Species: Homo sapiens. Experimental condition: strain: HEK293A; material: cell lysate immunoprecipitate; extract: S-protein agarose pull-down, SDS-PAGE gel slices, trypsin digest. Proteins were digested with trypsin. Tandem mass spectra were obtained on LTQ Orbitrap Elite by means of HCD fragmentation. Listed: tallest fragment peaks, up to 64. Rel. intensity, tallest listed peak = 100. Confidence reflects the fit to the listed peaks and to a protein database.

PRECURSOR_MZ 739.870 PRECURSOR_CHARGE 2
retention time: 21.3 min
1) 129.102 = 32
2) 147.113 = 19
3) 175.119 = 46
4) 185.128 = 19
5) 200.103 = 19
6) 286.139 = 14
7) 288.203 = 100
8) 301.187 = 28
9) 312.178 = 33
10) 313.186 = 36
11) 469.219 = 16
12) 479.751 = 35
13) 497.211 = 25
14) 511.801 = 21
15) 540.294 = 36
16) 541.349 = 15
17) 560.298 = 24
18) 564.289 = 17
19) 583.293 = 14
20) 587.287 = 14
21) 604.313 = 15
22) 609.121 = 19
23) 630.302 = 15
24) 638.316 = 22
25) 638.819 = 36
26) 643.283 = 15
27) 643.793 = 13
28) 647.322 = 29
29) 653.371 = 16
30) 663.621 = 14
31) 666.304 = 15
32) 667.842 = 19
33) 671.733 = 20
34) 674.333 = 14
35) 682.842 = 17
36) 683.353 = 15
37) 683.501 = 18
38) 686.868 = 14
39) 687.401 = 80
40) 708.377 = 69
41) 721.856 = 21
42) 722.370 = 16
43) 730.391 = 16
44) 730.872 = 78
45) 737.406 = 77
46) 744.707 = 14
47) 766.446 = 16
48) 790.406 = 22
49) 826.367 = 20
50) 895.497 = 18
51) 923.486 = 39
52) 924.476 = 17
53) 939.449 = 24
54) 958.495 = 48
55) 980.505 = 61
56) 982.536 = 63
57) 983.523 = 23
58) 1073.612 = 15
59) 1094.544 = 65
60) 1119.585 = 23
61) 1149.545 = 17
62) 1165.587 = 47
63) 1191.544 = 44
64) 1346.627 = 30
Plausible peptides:
1. SGGASHSELIHN(+0.98)LR, probability 0.99
Chemical formula: C61H99N21O22
Share of listed intensity explained: 30%
Bond coverage: 9 of 13
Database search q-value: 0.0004
Source protein: Protein-L-isoaspartate(D-aspartate) O-methyltransferase (PCMT1, P22061)
Position in protein: 5-18
Observed mass: 1477.725 Da
Assigned peaks:
mz,ion
175.119,y1
288.203,y2
497.211,b6
540.294,y4
560.298,y9++
653.371,y5
667.842,y12++
730.872,p-H2O++
766.446,y6
826.367,b9
895.497,y7
939.449,b10
982.536,y8
1119.585,y9
1191.544,b12